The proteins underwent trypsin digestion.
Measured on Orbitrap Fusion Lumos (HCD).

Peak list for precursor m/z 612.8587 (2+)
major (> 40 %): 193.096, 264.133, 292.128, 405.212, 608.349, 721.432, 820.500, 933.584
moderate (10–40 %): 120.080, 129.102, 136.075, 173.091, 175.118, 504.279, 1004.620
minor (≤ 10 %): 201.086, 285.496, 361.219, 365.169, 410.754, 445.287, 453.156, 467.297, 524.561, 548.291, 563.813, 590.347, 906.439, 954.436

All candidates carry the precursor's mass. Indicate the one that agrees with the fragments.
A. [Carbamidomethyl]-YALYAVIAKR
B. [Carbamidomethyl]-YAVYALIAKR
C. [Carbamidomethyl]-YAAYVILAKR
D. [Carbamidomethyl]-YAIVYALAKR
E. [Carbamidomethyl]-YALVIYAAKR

E fits best. The number of matched b and y ions is 8 for A, 5 for B, 5 for C, 11 for D and 13 for E.

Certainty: fairly confident
Assigned peaks: 175.12 y1 | 445.29 y4 | 608.35 y5 | 721.43 y6 | 361.22 y6++ | 820.50 y7 | 410.75 y7++ | 933.58 y8 | 467.30 y8++ | 1004.62 y9 | 292.13 b2 | 405.21 b3 | 504.28 b4 | 193.10 a1 | 264.13 a2 | 136.08 imm. Y